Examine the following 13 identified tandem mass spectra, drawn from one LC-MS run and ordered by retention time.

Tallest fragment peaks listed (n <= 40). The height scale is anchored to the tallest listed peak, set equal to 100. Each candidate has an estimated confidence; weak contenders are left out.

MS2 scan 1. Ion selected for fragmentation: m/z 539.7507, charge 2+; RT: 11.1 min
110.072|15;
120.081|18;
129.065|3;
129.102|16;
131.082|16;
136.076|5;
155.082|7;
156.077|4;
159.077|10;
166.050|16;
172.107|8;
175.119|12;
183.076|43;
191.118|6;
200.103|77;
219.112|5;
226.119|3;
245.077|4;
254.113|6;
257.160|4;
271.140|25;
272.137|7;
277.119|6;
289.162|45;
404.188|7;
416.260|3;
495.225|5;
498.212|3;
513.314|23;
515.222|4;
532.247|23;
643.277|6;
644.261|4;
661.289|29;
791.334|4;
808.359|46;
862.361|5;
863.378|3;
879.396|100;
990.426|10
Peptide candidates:
1. AQAFEQDNR (confidence 99%)
Mods: none
Matched intensity: 79%
Bonds covered: 7 of 8
Fragment ions: 120.081: imm F; 172.107: a2; 175.119: y1; 183.076: b2-NH3; 191.118: AF-CO internal; 200.103: b2; 219.112: AF internal; 254.113: b3-NH3; 271.140: b3; 272.137: y2-NH3; 277.119: FE internal; 289.162: y2; 404.188: y3; 495.225: y8-H2O++; 515.222: y4-NH3; 532.247: y4; 643.277: y5-H2O; 644.261: y5-NH3; 661.289: y5; 791.334: y6-NH3; 808.359: y6; 862.361: y7-NH3; 879.396: y7; 990.426: y8-NH3

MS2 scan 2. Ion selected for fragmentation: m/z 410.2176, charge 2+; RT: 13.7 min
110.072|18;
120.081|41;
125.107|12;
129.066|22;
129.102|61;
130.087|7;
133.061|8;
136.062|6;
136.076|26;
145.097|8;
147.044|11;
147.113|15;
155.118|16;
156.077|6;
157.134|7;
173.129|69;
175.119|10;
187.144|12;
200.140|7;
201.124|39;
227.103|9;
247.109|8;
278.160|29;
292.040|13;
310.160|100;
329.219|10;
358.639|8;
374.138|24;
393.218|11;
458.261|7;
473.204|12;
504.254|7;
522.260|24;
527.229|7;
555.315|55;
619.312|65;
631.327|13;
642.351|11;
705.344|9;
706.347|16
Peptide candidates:
1. LSPEM(+15.99)VK (confidence 99%)
Mods: oxidation on M5
Matched intensity: 68%
Bonds covered: 5 of 6
Fragment ions: 129.102: y1-H2O; 130.087: y1-NH3; 147.113: y1; 173.129: a2; 201.124: b2; 227.103: PE internal; 278.160: y5-CH4SO++; 310.160: y5++; 329.219: y3-CH4SO; 374.138: PEM(+15.99) internal; 393.218: y3; 458.261: y4-CH4SO; 473.204: PEM(+15.99)V internal; 504.254: y4-H2O; 522.260: y4; 555.315: y5-CH4SO; 619.312: y5; 642.351: y6-CH4SO; 706.347: y6

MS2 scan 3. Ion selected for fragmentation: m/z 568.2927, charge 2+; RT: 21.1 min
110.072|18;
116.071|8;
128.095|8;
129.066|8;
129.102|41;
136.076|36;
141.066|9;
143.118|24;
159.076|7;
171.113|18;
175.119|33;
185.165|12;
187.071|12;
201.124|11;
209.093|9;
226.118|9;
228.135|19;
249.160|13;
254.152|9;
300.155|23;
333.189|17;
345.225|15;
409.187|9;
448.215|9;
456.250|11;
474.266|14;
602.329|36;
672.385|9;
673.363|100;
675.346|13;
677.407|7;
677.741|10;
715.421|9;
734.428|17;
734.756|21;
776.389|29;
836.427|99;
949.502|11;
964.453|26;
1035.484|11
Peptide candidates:
1. ADIYAQEAVR (confidence 99%)
Mods: none
Matched intensity: 54%
Bonds covered: 7 of 9
Fragment ions: 136.076: imm Y; 143.118: AV-CO internal; 159.076: a2; 171.113: AV internal; 175.119: y1; 187.071: b2; 300.155: b3; 345.225: y3; 474.266: y4; 602.329: y5; 673.363: y6; 836.427: y7; 949.502: y8

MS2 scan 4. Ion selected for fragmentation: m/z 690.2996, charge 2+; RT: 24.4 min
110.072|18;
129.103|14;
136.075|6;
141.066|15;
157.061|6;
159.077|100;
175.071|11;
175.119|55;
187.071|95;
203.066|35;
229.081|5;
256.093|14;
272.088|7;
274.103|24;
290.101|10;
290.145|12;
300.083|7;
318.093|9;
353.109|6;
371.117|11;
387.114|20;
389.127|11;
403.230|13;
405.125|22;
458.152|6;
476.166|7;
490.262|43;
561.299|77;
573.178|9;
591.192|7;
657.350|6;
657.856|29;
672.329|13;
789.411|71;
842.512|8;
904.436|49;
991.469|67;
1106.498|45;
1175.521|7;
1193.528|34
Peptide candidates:
1. DASDSDVEASLDR (confidence 99%)
Mods: none
Matched intensity: 87%
Bonds covered: 10 of 12
Fragment ions: 159.077: a2; 175.071: SD-CO internal; 175.119: y1; 187.071: b2; 203.066: SD internal; 256.093: b3-H2O; 272.088: SDS-H2O internal; 274.103: b3; 290.101: SDS internal; 290.145: y2; 300.083: DSD-H2O internal; 318.093: DSD internal; 371.117: b4-H2O; 389.127: b4; 403.230: y3; 405.125: SDSD internal; 458.152: b5-H2O; 476.166: b5; 490.262: y4; 561.299: y5; 573.178: b6-H2O; 591.192: b6; 672.329: y6-H2O; 789.411: y7; 904.436: y8; 991.469: y9; 1106.498: y10; 1175.521: y11-H2O; 1193.528: y11

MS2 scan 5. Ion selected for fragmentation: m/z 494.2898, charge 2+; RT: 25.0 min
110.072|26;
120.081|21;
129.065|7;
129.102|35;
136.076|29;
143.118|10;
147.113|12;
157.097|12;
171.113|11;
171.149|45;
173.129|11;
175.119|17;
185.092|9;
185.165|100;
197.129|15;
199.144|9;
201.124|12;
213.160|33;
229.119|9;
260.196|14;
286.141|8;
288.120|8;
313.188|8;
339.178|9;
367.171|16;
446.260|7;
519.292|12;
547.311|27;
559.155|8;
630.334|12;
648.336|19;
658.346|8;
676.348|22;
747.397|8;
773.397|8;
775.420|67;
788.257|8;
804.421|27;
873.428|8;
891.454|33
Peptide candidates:
1. VIVETGELK (confidence 99%)
Mods: none
Matched intensity: 44%
Bonds covered: 6 of 8
Fragment ions: 129.102: y1-H2O; 147.113: y1; 185.165: a2; 213.160: b2; 260.196: y2; 288.120: ETG internal; 446.260: y4; 547.311: y5; 658.346: y6-H2O; 676.348: y6; 775.420: y7

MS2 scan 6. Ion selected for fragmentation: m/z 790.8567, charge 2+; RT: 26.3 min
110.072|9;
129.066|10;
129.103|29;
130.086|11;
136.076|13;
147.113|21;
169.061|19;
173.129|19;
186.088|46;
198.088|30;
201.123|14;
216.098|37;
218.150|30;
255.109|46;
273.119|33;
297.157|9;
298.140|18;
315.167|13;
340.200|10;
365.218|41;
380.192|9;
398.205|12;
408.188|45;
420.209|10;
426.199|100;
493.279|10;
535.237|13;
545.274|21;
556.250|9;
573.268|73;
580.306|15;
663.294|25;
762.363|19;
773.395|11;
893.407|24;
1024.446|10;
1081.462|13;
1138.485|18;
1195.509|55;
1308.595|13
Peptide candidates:
1. GQSLGGGMMVQDDSAK (confidence 99%)
Mods: none
Matched intensity: 65%
Bonds covered: 13 of 15
Fragment ions: 129.103: y1-H2O; 130.086: y1-NH3; 147.113: y1; 169.061: b2-NH3; 186.088: b2; 198.088: QS-H2O internal; 201.123: y2-NH3; 216.098: QS internal; 218.150: y2; 255.109: b3-H2O; 273.119: b3; 315.167: SLGG internal; 420.209: y4; 426.199: b5-NH3; 535.237: y5; 663.294: y6; 762.363: y7; 893.407: y8; 1024.446: y9; 1081.462: y10; 1138.485: y11; 1195.509: y12; 1308.595: y13

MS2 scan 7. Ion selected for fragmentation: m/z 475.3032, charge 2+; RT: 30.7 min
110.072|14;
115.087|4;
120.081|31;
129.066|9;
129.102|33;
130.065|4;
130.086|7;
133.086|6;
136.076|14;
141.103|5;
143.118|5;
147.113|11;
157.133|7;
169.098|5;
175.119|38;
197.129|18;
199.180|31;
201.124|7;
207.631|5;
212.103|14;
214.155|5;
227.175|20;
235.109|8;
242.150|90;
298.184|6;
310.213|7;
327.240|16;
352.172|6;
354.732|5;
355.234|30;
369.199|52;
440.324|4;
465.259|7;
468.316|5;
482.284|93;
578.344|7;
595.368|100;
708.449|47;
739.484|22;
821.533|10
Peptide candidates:
1. GALLILGHR (confidence 99%)
Mods: none
Matched intensity: 74%
Bonds covered: 6 of 8
Fragment ions: 110.072: imm H; 129.066: b2; 175.119: y1; 199.180: LL-CO internal; 214.155: a3; 227.175: LL internal; 242.150: b3; 298.184: y5++; 327.240: a4; 352.172: y3-NH3; 354.732: y6++; 355.234: b4; 369.199: y3; 440.324: a5; 465.259: y4-NH3; 468.316: b5; 482.284: y4; 578.344: y5-NH3; 595.368: y5; 708.449: y6; 821.533: y7

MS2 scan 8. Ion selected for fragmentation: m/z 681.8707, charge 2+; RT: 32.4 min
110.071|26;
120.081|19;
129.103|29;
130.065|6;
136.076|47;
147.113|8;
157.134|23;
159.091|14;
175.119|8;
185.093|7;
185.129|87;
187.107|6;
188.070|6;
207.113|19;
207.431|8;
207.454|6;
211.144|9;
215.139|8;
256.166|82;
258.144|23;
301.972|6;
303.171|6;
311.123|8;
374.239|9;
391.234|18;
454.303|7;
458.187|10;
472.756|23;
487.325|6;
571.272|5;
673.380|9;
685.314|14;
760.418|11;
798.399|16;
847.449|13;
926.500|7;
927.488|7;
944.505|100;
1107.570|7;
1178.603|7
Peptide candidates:
1. IAAYPSSGEINIK (confidence 99%)
Mods: none
Matched intensity: 68%
Bonds covered: 9 of 12
Fragment ions: 129.103: y1-H2O; 136.076: imm Y; 147.113: y1; 157.134: a2; 185.093: PS internal; 185.129: b2; 256.166: b3; 374.239: y3; 458.187: PSSGE internal; 472.756: y9++; 487.325: y4; 571.272: PSSGEI internal; 673.380: y6; 760.418: y7; 847.449: y8; 926.500: y9-H2O; 927.488: y9-NH3; 944.505: y9; 1107.570: y10; 1178.603: y11

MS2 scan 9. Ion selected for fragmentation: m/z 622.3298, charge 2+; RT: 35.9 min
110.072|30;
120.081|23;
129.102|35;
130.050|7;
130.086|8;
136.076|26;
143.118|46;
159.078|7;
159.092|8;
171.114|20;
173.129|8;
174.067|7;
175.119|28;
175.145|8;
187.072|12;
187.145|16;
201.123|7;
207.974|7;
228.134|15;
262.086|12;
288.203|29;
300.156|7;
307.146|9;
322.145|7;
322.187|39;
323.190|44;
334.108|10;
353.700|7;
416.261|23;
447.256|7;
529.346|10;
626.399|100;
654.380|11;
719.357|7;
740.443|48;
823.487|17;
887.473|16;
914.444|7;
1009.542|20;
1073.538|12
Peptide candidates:
1. GLGEM(+15.99)NPLQLR (confidence 99%)
Mods: oxidation on M5
Matched intensity: 55%
Bonds covered: 9 of 10
Fragment ions: 143.118: a2; 159.078: GE-CO internal; 171.114: b2; 175.119: y1; 187.072: GE internal; 228.134: b3; 262.086: M(+15.99)N internal; 288.203: y2; 300.156: LGE internal; 334.108: GEM(+15.99) internal; 416.261: y3; 529.346: y4; 626.399: y5; 740.443: y6; 887.473: y7; 1009.542: y9-CH4SO; 1073.538: y9

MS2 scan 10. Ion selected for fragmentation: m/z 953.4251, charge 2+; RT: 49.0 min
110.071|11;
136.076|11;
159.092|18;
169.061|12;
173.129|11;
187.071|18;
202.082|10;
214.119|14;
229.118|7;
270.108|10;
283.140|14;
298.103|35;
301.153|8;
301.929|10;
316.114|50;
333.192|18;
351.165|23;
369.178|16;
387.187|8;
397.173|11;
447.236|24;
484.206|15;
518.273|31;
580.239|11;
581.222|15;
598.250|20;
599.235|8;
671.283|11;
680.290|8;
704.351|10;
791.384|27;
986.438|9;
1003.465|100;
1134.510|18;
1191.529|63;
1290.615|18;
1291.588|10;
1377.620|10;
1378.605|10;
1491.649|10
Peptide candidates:
1. EGEVNSVGMPDSWANWK (confidence 99%)
Mods: none
Matched intensity: 74%
Bonds covered: 11 of 16
Fragment ions: 159.092: imm W; 169.061: b2-H2O; 187.071: b2; 202.082: NS internal; 214.119: VN internal; 229.118: EV internal; 283.140: VNS-H2O internal; 298.103: b3-H2O; 301.153: VNS internal; 316.114: b3; 333.192: y2; 397.173: b4-H2O; 447.236: y3; 518.273: y4; 598.250: b6-H2O; 599.235: b6-NH3; 671.283: PDSWAN internal; 704.351: y5; 791.384: y6; 986.438: y8-NH3; 1003.465: y8; 1134.510: y9; 1191.529: y10; 1377.620: y12

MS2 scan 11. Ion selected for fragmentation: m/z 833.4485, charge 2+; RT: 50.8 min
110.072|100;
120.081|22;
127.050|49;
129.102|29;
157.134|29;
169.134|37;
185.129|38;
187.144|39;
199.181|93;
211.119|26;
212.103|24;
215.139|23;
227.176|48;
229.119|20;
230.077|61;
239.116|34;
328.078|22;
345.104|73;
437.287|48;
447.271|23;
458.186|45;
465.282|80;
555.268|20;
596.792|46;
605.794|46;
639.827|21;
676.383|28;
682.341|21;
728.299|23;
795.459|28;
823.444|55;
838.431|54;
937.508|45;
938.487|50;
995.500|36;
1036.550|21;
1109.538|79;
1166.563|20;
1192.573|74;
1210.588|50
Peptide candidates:
1. ALLNAM(+15.99)VVGVTEGFTK (confidence 90%)
Mods: oxidation on M6
Matched intensity: 19%
Bonds covered: 4 of 15
Fragment ions: 120.081: imm F; 129.102: y1-H2O; 157.134: a2; 185.129: b2; 465.282: b5-H2O; 682.341: y6; 838.431: y8; 937.508: y9

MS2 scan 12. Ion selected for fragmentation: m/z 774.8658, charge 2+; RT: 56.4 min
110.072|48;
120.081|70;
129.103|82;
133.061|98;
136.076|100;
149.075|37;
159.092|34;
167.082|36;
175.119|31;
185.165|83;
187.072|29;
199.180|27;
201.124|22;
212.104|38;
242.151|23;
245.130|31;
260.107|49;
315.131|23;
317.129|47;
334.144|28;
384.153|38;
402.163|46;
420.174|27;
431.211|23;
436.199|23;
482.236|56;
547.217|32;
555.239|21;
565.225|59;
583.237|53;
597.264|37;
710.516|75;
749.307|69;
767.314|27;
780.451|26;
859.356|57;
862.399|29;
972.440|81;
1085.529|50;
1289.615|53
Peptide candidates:
1. MQGFIIFDDYGSR (confidence 99%)
Mods: none
Matched intensity: 35%
Bonds covered: 8 of 12
Fragment ions: 120.081: imm F; 136.076: imm Y; 175.119: y1; 260.107: b2; 317.129: b3; 482.236: y4; 597.264: y5; 859.356: y7; 972.440: y8; 1085.529: y9; 1289.615: y11

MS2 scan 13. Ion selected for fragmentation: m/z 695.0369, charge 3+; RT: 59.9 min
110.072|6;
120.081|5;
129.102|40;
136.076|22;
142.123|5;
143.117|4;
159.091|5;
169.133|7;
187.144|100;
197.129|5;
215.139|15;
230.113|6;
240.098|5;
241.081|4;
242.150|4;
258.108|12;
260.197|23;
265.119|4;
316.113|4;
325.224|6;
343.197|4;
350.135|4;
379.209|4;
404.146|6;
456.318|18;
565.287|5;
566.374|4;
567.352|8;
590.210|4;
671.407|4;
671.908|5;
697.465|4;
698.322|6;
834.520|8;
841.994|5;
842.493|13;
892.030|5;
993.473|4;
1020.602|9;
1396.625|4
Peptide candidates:
1. TIQEYADEIWHIQPVKL (confidence 99%)
Mods: none
Matched intensity: 68%
Bonds covered: 8 of 16
Fragment ions: 110.072: imm H; 136.076: imm Y; 159.091: imm W; 187.144: a2; 197.129: b2-H2O; 215.139: b2; 230.113: QE-CO internal; 240.098: QE-H2O internal; 242.150: IQ internal; 258.108: QE internal; 260.197: y2; 316.113: ADE internal; 325.224: PVK internal; 343.197: b3; 350.135: YAD internal; 379.209: HIQ internal; 456.318: y4; 565.287: WHIQ internal; 567.352: y9++; 697.465: y6; 834.520: y7; 1020.602: y8

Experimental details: Proteolysis: trypsin. Precursors were fragmented using HCD; instrument: Q Exactive.